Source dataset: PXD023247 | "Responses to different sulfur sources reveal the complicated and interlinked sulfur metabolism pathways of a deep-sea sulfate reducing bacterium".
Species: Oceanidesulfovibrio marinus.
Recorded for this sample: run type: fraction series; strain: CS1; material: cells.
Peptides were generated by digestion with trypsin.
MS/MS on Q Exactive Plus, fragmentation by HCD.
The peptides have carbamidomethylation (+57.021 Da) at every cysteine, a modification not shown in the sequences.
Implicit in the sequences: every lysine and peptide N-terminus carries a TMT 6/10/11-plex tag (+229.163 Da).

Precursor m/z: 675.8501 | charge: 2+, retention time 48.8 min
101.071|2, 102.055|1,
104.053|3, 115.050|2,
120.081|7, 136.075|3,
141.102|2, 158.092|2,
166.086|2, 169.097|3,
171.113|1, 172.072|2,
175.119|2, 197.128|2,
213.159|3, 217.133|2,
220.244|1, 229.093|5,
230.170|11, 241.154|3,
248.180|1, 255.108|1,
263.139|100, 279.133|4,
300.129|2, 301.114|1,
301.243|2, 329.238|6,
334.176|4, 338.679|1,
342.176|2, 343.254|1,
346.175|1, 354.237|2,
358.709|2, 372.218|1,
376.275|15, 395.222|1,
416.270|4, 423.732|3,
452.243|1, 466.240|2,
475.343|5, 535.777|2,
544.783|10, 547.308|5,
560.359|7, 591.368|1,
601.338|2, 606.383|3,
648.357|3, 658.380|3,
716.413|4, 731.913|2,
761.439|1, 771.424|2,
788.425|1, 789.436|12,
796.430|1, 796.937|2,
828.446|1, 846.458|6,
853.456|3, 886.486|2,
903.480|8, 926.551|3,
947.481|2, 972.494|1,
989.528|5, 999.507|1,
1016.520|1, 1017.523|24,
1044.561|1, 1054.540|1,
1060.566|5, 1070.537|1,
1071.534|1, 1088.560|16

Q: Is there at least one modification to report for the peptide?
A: No, nothing to report.

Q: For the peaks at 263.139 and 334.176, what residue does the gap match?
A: Observed 71.037, residue mass 71.037, matched to alanine (A).

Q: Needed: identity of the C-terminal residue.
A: F (phenylalanine).

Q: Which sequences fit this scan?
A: VSMELGGNAPF, 0.99

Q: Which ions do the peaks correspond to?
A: 102.055: imm E, 104.053: imm M, 115.050: internal GG, 120.081: imm F, 141.102: internal AP-CO, 166.086: y(1), 169.097: internal AP, 171.113: internal LG, 172.072: internal GN, 229.093: internal GGN, 230.170: tag ion, 263.139: y(2), 300.129: internal GGNA, 301.243: a(1), 329.238: b(1), 334.176: y(3), 342.176: internal LGGN, 416.270: b(2), 547.308: b(3), 761.439: a(5), 771.424: b(5)-H2O, 789.436: b(5), 828.446: b(6)-H2O, 846.458: b(6), 903.480: b(7), 989.528: a(8), 999.507: b(8)-H2O, 1017.523: b(8), 1060.566: a(9), 1071.534: b(9)-NH3, 1088.560: b(9)